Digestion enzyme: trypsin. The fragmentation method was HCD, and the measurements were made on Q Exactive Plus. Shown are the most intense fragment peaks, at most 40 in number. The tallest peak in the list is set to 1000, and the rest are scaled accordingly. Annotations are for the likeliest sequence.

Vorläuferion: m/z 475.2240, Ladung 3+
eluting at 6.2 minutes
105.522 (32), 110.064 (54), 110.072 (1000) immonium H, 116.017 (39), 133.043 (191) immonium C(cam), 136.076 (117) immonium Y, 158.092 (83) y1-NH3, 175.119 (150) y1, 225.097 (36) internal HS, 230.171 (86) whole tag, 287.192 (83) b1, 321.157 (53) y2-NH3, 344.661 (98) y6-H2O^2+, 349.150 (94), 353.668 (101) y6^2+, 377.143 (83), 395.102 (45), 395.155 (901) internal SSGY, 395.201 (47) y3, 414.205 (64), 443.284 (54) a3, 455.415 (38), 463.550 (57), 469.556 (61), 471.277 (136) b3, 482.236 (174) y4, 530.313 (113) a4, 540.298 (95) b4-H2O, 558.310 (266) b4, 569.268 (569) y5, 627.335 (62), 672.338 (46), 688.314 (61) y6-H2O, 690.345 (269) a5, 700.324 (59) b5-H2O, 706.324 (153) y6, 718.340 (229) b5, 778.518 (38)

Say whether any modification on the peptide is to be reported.
Yes. To be listed: a TMT 6/10/11-plex tag on the N-terminus and carbamidomethylation on C5.

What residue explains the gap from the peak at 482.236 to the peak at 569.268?
The residue mass of serine (S) is 87.032, which matches the gap of 87.032.

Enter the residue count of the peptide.
11 residues in total.

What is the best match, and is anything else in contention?
[TMT6plex]-GPSSC[Carbamidomethyl]HSSGYR [99%]

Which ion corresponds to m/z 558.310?
The peak at m/z 558.310 is b4: the first 4 residues (GPSS), charge 1+.

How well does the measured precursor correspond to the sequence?
Compared with the calculated m/z (475.2244), the error amounts to -0.8 ppm.

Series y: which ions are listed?
y1, y3, y4, y5 and y6.